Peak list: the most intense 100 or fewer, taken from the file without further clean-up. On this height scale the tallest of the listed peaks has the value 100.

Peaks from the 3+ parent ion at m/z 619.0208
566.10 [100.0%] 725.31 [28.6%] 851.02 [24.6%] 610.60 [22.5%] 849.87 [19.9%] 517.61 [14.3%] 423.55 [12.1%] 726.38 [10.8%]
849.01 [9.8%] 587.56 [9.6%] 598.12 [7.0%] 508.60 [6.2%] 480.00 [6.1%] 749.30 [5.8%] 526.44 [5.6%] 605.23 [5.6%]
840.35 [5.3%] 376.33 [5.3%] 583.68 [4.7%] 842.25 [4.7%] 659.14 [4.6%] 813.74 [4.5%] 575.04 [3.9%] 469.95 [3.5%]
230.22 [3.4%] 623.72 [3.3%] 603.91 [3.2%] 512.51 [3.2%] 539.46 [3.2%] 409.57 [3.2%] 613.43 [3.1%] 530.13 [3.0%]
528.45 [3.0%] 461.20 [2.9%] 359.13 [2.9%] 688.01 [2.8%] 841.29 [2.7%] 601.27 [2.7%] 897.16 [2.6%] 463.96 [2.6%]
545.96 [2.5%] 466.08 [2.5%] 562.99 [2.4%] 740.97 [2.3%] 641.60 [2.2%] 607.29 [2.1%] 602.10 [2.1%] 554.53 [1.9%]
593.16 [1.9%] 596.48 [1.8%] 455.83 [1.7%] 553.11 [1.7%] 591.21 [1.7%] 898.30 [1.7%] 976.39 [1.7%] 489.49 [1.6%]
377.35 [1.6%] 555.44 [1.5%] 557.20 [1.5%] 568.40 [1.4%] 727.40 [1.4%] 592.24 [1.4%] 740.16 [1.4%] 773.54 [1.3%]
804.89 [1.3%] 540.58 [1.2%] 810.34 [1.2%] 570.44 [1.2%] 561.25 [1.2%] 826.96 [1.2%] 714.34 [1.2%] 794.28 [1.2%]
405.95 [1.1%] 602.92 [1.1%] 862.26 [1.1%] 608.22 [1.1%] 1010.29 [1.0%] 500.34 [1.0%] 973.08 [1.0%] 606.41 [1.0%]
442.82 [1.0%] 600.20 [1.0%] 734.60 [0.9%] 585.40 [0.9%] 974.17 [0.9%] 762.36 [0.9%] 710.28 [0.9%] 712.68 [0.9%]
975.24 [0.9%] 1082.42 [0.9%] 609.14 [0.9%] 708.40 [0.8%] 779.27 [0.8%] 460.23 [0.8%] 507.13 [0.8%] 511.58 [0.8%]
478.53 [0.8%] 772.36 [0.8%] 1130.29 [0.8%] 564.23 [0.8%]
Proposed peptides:
1. [+229.1629]-EK[+229.1629]ELGN[+0.9840]DAYK[+229.1629]	very strong
Mods: a TMT 6/10/11-plex tag on the N-terminus, a TMT 6/10/11-plex tag on K2, deamidation on N6 and a TMT 6/10/11-plex tag on K10
Formula: C74[13C]12H138N15[15N]3O26
Theoretical neutral mass: 1854.0343 Da
Share of listed intensity explained: 45%
Cleavages seen: 6 of 9
Neutral mass: 1854.041 Da
Residues whose order the peaks leave open: E1-E3, L4-G5
Peak labels: 376.33: y1, 377.35: y1 isotope, 423.55: b3^2, 508.60: b5^2, 539.46: y2, 540.58: y2 isotope, 566.10: b6^2, 610.60: y3, 659.14: b8^2, 725.31: y4, 726.38: y4 isotope, 840.35: y5, 841.29: y5 isotope

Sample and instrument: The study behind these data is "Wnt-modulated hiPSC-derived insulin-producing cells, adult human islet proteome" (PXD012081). Taxonomy: Homo sapiens. Proteins were cut into peptides with trypsin. Fragmentation by CID; spectra measured on Orbitrap Fusion. The fragment scans are low resolution (about ±0.5 m/z).